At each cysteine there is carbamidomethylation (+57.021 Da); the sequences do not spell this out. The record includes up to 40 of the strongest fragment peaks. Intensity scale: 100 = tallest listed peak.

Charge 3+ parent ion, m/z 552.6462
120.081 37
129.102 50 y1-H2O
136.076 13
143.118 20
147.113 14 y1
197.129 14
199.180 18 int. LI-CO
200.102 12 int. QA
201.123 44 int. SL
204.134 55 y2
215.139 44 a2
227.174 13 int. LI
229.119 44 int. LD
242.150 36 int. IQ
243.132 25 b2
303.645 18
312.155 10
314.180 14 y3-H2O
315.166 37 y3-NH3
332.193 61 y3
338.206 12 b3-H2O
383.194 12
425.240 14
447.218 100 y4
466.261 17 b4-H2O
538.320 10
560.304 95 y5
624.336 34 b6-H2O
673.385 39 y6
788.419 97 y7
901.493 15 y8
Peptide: ELIQASLLDLIDQGK 0.99
Modified residues: none
Chemical formula: C73H126N18O25
Calculated monoisotopic mass: 1654.9142 Da
Mass error: +1.6 ppm
Matched intensity: 86%
Measured neutral mass: 1654.917 Da
Stretches of unproven order: E1-L2, I3-L7

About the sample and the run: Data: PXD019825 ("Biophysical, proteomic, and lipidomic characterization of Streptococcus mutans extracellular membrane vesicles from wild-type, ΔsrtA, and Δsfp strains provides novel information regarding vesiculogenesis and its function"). Source species: Streptococcus mutans serotype C. Cleaved with trypsin. Source instrument: Q Exactive HF.